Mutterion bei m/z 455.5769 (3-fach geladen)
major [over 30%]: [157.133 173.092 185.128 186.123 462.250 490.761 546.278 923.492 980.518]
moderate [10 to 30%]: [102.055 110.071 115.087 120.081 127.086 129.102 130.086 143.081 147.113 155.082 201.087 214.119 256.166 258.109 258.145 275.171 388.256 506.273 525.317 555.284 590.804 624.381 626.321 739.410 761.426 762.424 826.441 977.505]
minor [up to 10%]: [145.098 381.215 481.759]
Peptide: LAAEGPSDVHLQK
Confidence: 0.99
Modifications: none | Formula: C59H97N17O20 | Monoisotopic mass: 1363.7096 Da | Bonds covered: 11 of 12 | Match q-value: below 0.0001 | Measured neutral mass: 1363.709 Da
Annotation: 147.113 y1 | 275.171 y2 | 388.256 y3 | 525.317 y4 | 624.381 y5 | 739.410 y6 | 826.441 y7 | 923.492 y8 | 462.250 y8++ | 980.518 y9 | 490.761 y9++ | 555.284 y10++ | 590.804 y11++ | 185.128 b2 | 256.166 b3 | 626.321 b7 | 129.102 y1-H2O | 130.086 y1-NH3 | 258.145 y2-NH3 | 481.759 y9-H2O++ | 546.278 y10-H2O++ | 157.133 a2 | 115.087 int. AA-CO | 127.086 int. GP-CO | 143.081 int. AA | 155.082 int. GP | 173.092 int. AE-CO | 201.087 int. AE | 258.109 int. AEG | 102.055 imm E | 110.071 imm H

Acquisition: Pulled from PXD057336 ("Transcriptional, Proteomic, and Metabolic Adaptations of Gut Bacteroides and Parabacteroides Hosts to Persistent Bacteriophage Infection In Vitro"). Protease: trypsin. Recorded with HCD fragmentation (instrument: Orbitrap Exploris 480).